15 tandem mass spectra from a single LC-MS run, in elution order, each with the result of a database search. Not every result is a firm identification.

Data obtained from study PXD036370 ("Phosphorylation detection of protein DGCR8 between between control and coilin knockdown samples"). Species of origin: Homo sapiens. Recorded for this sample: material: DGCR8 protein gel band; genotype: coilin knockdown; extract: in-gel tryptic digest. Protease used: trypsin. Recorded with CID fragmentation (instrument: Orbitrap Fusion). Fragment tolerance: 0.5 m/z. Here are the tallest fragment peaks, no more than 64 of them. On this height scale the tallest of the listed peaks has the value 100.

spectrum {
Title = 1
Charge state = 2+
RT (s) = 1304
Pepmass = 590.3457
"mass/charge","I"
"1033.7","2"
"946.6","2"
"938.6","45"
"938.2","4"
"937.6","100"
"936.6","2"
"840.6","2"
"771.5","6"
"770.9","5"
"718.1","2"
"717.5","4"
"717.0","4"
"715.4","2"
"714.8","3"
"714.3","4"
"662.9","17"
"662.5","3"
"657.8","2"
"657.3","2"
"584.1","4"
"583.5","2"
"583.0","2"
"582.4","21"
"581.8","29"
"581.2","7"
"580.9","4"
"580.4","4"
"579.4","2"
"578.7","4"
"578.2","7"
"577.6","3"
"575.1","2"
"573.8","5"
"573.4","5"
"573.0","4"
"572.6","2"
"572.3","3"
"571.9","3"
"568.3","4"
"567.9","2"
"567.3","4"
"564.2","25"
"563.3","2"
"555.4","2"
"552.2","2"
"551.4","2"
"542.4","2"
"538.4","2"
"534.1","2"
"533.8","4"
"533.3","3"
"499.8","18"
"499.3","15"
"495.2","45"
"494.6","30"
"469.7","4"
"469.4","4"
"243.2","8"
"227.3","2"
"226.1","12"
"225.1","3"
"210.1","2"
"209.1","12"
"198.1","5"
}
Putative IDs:
1. NKPNLH(ox)ILSK (possible)
2. NKP(ox)NLHILSK (unlikely)
Too few site-determining ions to place the modification firmly.
Annotation for the first candidate: 225.1 b2-H2O | 226.1 b2-NH3 | 243.2 b2 | 567.3 b5 | 840.6 y7 | 937.6 y8 | 946.6 b8 | 1033.7 b9

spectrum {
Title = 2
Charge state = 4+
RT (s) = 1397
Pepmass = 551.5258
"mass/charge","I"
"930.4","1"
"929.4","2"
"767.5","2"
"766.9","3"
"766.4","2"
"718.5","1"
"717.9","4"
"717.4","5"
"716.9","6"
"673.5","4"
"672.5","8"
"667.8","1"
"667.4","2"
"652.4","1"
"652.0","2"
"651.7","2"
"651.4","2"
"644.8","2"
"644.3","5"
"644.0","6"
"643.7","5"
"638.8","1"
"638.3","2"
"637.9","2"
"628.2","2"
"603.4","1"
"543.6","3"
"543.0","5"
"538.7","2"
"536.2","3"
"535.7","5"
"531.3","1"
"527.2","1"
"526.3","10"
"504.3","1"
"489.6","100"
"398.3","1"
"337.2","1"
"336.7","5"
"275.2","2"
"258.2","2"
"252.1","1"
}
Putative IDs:
1. NHGM(ox)GDTSIKFEVVPGKN(deam)QK (likely)
2. NHGM(ox)GDTSIKFEVVPGKNQ(deam)K (unlikely)
Too few site-determining ions to place the modification firmly.
Annotation for the first candidate: 258.2 y2-NH3 | 275.2 y2 | 336.7 y6++ | 526.3 y14+++ | 628.2 b6 | 672.5 y6 | 673.5 y6 iso1 | 716.9 b13++ | 766.4 b14++ | 929.4 b9 | 930.4 b9 iso1

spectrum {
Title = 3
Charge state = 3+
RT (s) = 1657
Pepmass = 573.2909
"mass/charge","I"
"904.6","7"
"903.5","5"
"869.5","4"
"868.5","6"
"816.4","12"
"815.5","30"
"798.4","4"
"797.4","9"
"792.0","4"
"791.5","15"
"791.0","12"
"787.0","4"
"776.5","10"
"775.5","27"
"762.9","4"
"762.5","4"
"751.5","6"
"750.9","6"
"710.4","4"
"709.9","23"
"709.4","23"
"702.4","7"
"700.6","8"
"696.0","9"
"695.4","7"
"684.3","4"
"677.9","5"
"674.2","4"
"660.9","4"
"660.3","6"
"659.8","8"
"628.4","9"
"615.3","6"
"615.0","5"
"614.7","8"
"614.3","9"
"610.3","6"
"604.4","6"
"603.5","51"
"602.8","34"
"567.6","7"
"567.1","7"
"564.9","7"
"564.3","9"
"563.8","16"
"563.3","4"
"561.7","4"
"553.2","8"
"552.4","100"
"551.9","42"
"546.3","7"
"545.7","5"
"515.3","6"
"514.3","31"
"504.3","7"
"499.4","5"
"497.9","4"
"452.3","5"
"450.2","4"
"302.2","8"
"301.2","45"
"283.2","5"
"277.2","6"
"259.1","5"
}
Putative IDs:
1. HGM(ox)GDTSIKFEVVPGK (confident)
Annotation: 283.2 y3-H2O | 301.2 y3 | 452.3 y8++ | 499.4 y5 | 514.3 b5 | 515.3 b5 iso1 | 552.4 y10++ | 602.8 y11++ | 628.4 y6 | 659.8 b12++ | 684.3 b7-H2O | 700.6 b13-H2O++ | 702.4 b7 | 709.4 b13++ | 762.5 y14++ | 775.5 y7 | 776.5 y7 iso1 | 791.0 y15++ | 797.4 b8-H2O | 798.4 b8-H2O iso1 | 815.5 b8 | 816.4 b8 iso1 | 903.5 y8

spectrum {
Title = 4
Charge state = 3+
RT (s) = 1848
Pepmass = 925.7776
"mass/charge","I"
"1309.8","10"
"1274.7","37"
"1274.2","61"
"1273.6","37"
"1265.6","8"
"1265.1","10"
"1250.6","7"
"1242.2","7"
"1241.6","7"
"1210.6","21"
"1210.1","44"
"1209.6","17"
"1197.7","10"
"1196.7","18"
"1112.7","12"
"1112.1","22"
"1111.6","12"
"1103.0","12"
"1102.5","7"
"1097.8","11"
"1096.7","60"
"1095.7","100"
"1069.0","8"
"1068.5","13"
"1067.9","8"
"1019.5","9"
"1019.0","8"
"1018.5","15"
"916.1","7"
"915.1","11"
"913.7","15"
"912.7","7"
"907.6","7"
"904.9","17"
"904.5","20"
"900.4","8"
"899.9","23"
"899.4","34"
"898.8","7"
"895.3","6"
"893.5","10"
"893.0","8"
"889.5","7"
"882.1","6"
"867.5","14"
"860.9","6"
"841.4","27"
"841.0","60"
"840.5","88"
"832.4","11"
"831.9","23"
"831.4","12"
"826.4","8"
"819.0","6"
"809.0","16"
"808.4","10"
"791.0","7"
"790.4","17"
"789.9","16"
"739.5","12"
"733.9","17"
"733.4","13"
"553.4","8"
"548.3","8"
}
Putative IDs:
1. MC(cam)KRNEFESVLALVAYYQMEHR via the M+1 peak (possible)
Annotation: 733.4 b12++ | 790.4 b13++ | 840.5 y14++ | 882.1 y21+++ | 904.9 y15++ | 1095.7 b8 | 1096.7 b8 iso1 | 1196.7 y9 | 1197.7 y9 iso1 | 1242.2 y20++ | 1309.8 y10

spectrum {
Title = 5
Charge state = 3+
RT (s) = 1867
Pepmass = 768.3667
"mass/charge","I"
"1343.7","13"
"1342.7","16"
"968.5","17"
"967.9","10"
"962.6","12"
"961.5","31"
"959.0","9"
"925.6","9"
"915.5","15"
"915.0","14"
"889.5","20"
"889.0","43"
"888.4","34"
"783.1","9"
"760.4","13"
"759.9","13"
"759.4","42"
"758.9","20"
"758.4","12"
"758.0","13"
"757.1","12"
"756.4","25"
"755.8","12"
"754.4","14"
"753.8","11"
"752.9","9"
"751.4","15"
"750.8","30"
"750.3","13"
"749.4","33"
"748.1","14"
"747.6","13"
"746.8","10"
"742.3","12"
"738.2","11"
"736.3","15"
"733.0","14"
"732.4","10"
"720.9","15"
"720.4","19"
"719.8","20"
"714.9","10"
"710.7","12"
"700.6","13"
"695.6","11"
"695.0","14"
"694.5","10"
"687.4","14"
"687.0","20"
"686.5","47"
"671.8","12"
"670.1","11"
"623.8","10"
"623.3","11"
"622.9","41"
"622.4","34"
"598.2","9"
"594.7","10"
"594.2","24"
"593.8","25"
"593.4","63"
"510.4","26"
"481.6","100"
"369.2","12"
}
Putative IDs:
1. AAAPQAW(ox)AGPM(ox)EEPPQAQAPPR (unlikely)
2. AAAP(ox)QAWAGPM(ox)EEPPQAQAPPR (unlikely)
Too few site-determining ions to place the modification firmly.
Annotation for the first candidate: 369.2 y3 | 481.6 y9++ | 510.4 b6 | 671.8 b13++ | 720.4 b14++ | 732.4 y13++ | 749.4 y7-H2O | 750.3 y7-H2O iso1 | 959.0 b19-H2O++ | 961.5 y9 | 962.6 y9 iso1 | 967.9 b19++ | 1342.7 b13 | 1343.7 b13 iso1

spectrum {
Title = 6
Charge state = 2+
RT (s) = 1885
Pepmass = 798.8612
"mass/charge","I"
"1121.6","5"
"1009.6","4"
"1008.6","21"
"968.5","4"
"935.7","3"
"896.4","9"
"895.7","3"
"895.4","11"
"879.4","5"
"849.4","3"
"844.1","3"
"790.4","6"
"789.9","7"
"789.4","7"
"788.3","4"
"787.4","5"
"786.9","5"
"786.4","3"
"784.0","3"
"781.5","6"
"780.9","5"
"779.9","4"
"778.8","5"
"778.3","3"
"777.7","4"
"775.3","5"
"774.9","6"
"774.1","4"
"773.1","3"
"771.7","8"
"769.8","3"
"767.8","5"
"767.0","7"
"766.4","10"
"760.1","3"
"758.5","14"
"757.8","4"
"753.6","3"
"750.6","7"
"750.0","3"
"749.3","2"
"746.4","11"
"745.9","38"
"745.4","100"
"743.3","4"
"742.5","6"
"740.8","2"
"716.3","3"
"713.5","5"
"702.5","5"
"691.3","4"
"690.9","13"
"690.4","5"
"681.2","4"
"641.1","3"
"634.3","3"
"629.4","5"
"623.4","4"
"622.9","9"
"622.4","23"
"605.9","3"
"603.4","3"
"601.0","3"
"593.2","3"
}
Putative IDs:
1. SEVC(cam)ILHEYM(diox)QR (probable)
Annotation: 629.4 y4 | 690.9 y10++ | 702.5 b6 | 758.5 y5 | 895.4 y6 | 968.5 b8 | 1008.6 y7 | 1009.6 y7 iso1 | 1121.6 y8

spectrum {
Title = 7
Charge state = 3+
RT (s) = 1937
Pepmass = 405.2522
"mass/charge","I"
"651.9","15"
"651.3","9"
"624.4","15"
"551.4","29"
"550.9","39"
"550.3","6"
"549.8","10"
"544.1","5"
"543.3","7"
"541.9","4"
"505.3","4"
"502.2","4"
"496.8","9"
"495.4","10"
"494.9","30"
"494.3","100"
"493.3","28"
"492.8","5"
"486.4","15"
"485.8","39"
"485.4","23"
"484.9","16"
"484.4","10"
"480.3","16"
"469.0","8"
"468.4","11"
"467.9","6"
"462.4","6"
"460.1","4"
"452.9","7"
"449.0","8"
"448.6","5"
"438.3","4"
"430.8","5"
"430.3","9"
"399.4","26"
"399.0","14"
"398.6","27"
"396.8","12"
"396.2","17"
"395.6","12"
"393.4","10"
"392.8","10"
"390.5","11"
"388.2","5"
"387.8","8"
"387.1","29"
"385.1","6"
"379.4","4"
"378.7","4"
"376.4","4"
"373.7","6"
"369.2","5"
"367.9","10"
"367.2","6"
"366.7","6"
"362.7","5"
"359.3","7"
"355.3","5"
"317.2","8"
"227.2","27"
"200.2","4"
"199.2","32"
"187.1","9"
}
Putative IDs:
1. ILQLLH(ox)PHVK (likely)
Annotation: 199.2 a2 | 227.2 b2 | 317.2 y5++ | 355.3 b3 | 367.9 b6++ or y9+++ | 373.7 y6++ | 430.3 y7++ | 468.4 b4 | 480.3 y4 | 484.9 b8++ | 494.3 y8++ | 550.9 y9++

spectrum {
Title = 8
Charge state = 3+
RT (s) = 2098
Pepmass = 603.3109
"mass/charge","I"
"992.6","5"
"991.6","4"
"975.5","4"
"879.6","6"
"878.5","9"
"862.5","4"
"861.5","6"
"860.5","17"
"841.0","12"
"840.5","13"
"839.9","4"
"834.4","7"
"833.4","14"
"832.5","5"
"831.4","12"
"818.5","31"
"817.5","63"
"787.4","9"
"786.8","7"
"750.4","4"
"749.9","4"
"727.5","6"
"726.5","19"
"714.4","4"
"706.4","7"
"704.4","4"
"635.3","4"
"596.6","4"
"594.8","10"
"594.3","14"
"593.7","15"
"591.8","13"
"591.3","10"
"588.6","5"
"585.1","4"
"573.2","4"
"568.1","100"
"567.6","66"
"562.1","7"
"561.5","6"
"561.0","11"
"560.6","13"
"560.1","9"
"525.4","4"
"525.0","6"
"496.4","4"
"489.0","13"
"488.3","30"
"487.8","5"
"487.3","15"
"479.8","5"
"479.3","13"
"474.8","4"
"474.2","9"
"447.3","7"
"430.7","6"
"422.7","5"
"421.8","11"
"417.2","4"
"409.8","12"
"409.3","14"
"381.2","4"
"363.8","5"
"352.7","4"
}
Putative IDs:
1. KHDP(ox)PLSSIPC(cam)LHYK (unlikely)
2. KHDPP(ox)LSSIPC(cam)LHYK (unlikely)
3. KH(ox)DPPLSSIPC(cam)LHYK (unlikely)
Too few site-determining ions to place the modification firmly.
Annotation for the first candidate: 381.2 b3 | 409.3 y6++ | 447.3 y3 | 487.3 b9-H2O++ | 496.4 b9++ | 561.0 y14+++ | 591.3 b5 | 704.4 b6 | 817.5 y6 | 818.5 y6 iso1 | 831.4 b14++ or y14-H2O++ | 840.5 y14++ | 860.5 b8-H2O | 861.5 b8-H2O iso1 | 878.5 b8 | 879.6 b8 iso1 | 991.6 b9

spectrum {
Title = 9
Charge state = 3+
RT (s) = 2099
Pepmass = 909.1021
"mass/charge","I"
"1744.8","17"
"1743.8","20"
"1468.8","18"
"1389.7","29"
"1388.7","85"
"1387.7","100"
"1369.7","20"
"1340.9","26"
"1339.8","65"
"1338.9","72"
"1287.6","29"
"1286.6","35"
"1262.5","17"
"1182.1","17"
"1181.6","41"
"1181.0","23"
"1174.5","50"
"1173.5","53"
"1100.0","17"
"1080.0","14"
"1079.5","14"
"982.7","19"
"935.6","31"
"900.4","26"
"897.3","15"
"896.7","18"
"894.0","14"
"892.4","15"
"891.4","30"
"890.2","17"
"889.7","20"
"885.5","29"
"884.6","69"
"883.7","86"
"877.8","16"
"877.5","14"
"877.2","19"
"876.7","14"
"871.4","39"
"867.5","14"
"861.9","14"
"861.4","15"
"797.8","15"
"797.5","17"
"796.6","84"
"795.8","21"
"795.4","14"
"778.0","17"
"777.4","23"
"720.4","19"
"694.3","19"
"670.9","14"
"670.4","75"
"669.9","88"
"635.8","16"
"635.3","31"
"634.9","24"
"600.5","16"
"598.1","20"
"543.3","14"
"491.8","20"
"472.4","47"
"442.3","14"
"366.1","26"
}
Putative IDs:
1. DN(-nh3)EEREQSSDLTPSGDVSPVKPLSR (unlikely)
2. DNEEREQ(-nh3)SSDLTPSGDVSPVKPLSR (unlikely)
Too few site-determining ions to place the modification firmly.
Annotation for the first candidate: 442.3 y8++ | 472.4 y4 | 491.8 y9++ | 600.5 y5 | 669.9 y13++ | 694.3 b12++ | 720.4 y14++ | 777.4 b14-H2O++ or y15++ | 795.8 y22+++ | 796.6 y7 | 797.5 y7 iso1 | 883.7 y8 | 982.7 y9 | 1173.5 b10 | 1286.6 b11 | 1287.6 b11 iso1 | 1338.9 y13 | 1339.8 y13 iso1 | 1369.7 b12-H2O | 1387.7 b12 | 1388.7 b12 iso1 | 1743.8 b16 | 1744.8 b16 iso1

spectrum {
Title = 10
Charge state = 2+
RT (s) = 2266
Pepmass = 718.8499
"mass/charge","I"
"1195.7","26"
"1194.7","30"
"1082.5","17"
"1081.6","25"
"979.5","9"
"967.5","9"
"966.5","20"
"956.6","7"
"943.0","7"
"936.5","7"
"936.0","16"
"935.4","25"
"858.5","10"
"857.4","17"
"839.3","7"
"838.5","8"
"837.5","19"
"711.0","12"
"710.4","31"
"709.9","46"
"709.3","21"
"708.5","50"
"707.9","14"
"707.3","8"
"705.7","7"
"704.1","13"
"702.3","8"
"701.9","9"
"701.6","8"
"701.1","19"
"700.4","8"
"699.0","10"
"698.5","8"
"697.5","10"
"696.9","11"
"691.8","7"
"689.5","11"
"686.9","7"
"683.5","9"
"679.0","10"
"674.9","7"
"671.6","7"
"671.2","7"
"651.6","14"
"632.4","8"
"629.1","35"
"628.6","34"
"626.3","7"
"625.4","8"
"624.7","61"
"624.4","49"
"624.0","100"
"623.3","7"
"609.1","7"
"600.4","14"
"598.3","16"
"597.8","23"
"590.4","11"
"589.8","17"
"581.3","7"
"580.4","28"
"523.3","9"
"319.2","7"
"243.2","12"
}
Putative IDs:
1. LELDEEGAGGFTAK (confident)
Annotation: 243.2 b2 | 319.2 y3 | 523.3 y5 | 580.4 y6 | 581.3 y6 iso1 | 597.8 y12++ | 600.4 b5 | 651.6 y7 | 708.5 y8 | 709.3 y8 iso1 | 709.9 prec-H2O++ | 837.5 y9 | 838.5 y9 iso1 | 857.4 b8 | 858.5 b8 iso1 | 966.5 y10 | 967.5 y10 iso1 | 1081.6 y11 | 1082.5 y11 iso1 | 1194.7 y12 | 1195.7 y12 iso1

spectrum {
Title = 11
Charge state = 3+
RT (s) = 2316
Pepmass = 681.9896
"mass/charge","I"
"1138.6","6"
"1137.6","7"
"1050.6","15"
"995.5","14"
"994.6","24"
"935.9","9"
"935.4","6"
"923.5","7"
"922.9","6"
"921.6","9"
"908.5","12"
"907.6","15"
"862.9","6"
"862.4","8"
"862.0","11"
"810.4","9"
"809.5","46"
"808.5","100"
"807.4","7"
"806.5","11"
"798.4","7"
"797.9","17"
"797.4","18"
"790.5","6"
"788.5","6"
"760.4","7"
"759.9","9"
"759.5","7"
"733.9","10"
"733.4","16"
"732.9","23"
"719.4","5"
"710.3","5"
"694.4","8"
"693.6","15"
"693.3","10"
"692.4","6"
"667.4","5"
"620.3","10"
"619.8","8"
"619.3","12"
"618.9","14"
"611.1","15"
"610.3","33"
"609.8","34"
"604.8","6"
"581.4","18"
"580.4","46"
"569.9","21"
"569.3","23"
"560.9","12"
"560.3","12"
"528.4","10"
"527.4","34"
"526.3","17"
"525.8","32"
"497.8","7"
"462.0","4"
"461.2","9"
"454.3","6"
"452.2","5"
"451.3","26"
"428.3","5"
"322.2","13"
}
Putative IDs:
1. AKVEVC(triox)KDESVDLEEFR (unlikely)
Annotation: 322.2 y2 | 428.3 b4 | 451.3 y3 | 452.2 y3 iso1 | 454.3 y7++ | 461.2 b8++ | 497.8 y8++ | 525.8 b9++ | 527.4 b5 | 528.4 b5 iso1 | 569.3 b10++ | 580.4 y4 | 581.4 y4 iso1 | 609.8 b11-H2O++ or y15-H2O+++ | 618.9 b11++ | 667.4 b12-H2O++ | 732.9 b13++ | 759.5 y12++ | 790.5 y6-H2O | 797.4 b14++ | 806.5 b7 | 807.4 b7 iso1 | 808.5 y6 | 809.5 y6 iso1 | 862.0 b15++ | 907.6 y7 | 921.6 b8 | 922.9 y15++ | 935.9 b16++ | 994.6 y8 | 995.5 y8 iso1 | 1050.6 b9 | 1137.6 b10 | 1138.6 b10 iso1

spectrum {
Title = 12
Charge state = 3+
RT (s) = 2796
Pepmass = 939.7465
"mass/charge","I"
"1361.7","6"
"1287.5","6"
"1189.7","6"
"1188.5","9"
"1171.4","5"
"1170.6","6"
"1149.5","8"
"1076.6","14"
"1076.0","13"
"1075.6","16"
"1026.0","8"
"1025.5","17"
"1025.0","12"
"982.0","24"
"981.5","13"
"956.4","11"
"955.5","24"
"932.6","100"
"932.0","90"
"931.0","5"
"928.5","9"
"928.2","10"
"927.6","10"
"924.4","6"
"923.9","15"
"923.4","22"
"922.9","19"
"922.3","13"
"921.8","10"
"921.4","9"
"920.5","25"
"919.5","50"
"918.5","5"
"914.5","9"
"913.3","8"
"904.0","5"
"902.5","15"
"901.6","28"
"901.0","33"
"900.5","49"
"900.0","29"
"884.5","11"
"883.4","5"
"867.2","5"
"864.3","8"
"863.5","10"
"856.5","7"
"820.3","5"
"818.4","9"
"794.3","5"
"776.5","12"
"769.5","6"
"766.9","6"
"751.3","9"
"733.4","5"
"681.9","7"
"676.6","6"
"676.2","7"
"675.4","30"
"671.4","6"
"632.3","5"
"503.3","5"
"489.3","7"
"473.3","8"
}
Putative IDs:
1. SSASSTFTSVPSM(ox)GIGMM(diox)FSTPTDNTK (unlikely)
2. SSASSTFTSVPSM(ox)GIGM(diox)MFSTPTDNTK (unlikely)
Too few site-determining ions to place the modification firmly.
Annotation for the first candidate: 503.3 b6-H2O | 675.4 y6 | 676.2 y6 iso1 | 751.3 b8-H2O | 769.5 b8 | 776.5 y7 | 856.5 b9 | 863.5 y8 | 883.4 y16++ | 922.9 y17-H2O++ | 932.0 y17++ | 955.5 b10 | 956.4 b10 iso1 | 981.5 y18++ | 1025.0 y19++ | 1075.6 y20++ | 1287.5 y11-NH3 | 1361.7 y12

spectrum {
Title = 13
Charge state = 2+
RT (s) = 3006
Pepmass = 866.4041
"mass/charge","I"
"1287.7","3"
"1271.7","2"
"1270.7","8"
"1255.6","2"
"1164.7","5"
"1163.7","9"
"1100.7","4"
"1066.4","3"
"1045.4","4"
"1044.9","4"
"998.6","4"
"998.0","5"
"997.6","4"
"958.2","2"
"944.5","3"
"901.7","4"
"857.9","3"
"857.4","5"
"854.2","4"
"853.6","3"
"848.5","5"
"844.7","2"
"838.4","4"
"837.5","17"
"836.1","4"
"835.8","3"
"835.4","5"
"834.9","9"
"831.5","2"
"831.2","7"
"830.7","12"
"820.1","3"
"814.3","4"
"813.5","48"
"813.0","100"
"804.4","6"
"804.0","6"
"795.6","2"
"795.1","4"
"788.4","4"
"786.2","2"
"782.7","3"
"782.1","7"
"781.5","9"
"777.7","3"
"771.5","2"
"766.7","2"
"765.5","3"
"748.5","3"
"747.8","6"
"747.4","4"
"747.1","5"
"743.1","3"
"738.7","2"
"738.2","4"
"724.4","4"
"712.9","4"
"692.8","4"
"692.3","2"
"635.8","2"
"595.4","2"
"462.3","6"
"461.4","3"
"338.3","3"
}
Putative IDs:
1. LSFNPTQLEEQC(cam)H(ox)I (possible)
Annotation: 462.3 b4 | 771.5 b7-NH3 | 788.4 b7 | 813.5 y6-H2O | 901.7 b8 | 944.5 y7 | 1270.7 y10 | 1271.7 y10 iso1 | 1287.7 b11

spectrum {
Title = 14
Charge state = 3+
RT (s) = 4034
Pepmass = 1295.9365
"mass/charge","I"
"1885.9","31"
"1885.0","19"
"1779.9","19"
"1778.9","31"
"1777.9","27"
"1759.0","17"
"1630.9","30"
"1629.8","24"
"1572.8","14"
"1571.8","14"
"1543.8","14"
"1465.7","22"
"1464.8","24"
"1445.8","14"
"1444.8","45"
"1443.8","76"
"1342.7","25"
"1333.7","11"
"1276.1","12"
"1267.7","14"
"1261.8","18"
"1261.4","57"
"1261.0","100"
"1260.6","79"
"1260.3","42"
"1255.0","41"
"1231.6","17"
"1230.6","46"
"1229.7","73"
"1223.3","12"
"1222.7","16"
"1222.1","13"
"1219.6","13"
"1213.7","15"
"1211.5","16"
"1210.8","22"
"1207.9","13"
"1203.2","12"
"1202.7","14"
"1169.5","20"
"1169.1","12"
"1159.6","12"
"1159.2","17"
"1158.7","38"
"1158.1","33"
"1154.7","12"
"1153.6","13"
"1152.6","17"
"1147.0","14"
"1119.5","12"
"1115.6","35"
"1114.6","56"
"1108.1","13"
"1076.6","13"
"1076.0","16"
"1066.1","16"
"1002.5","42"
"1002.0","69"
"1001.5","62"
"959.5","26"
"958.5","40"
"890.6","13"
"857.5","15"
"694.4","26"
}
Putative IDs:
1. VRP(ox)VYNFFEC(cam)ENPSEPFGASVTIDGVTYGSGTASSK (unlikely)
2. VRPVYNFFEC(cam)ENP(ox)SEPFGASVTIDGVTYGSGTASSK (unlikely)
Too few site-determining ions to place the modification firmly.
Annotation for the first candidate: 694.4 y8 | 857.5 y9 | 958.5 y10 | 959.5 y10 iso1 | 1001.5 y21++ | 1066.1 y22++ | 1114.6 y12 | 1115.6 y12 iso1 | 1158.1 y24++ | 1222.1 b21++ | 1229.7 y13 | 1230.6 y13 iso1 | 1342.7 y14 | 1443.8 y15 | 1444.8 y15 iso1 | 1464.8 b26++ | 1543.8 a12 | 1571.8 b12 | 1572.8 b12 iso1 | 1629.8 y17 | 1630.9 y17 iso1 | 1885.0 b15 or y35-H2O++

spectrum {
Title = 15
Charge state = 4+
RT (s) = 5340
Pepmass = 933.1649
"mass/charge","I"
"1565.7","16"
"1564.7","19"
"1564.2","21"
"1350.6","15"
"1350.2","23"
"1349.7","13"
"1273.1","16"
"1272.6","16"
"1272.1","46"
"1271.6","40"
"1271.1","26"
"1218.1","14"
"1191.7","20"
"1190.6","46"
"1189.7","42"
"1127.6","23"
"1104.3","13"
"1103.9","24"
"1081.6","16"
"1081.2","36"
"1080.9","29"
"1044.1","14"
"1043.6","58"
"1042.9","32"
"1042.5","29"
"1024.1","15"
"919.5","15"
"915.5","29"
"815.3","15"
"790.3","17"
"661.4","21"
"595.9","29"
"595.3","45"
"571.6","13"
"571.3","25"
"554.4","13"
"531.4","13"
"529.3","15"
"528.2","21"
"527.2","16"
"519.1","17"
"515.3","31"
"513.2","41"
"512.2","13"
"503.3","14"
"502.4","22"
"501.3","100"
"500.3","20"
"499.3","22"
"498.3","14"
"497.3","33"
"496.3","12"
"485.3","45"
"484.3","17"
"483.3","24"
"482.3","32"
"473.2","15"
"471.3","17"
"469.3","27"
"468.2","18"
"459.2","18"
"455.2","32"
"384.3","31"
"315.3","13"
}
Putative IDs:
1. DRVDEEALNFPYEDDFDNDVDALLEEGLC(cam)AP(ox)K (unlikely)
Annotation: 469.3 b4-NH3 | 473.2 y4-H2O | 595.3 b10++ | 661.4 y6 | 790.3 y7 | 815.3 b7 | 919.5 y8 | 1042.5 b9 | 1127.6 y10-H2O | 1189.7 b10 | 1271.1 y22++ | 1349.7 b23++